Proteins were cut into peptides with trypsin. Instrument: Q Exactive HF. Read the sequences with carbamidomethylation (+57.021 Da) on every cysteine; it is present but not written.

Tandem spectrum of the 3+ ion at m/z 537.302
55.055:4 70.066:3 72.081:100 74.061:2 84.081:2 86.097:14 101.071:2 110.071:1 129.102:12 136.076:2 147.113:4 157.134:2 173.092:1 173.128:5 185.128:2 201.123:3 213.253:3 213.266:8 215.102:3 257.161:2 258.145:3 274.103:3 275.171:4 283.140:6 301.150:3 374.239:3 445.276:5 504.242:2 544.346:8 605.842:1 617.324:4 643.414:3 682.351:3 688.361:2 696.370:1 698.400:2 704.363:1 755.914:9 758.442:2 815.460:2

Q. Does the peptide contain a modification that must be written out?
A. No.

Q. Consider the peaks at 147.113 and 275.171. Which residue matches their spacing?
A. Measured gap 128.058 versus residue mass 128.059: a match to glutamine (Q).

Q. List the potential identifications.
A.
1. VDGKPGQLGDVVAVQK (0.99)

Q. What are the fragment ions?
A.
ion	m/z
imm. P	70.066
imm. V	72.081
y1++	74.061
imm. K-NH3	84.081
imm. L/I	86.097
imm. Q	101.071
y1-H2O	129.102
y1	147.113
b2	215.102
y2-H2O	257.161
y2-NH3	258.145
y2	275.171
int. PGQ	283.140
int. DGK	301.150
y3	374.239
y4	445.276
y5	544.346
y12++	605.842
y6	643.414
b7	682.351
y14++	698.400
y15++	755.914
y7	758.442
y8	815.460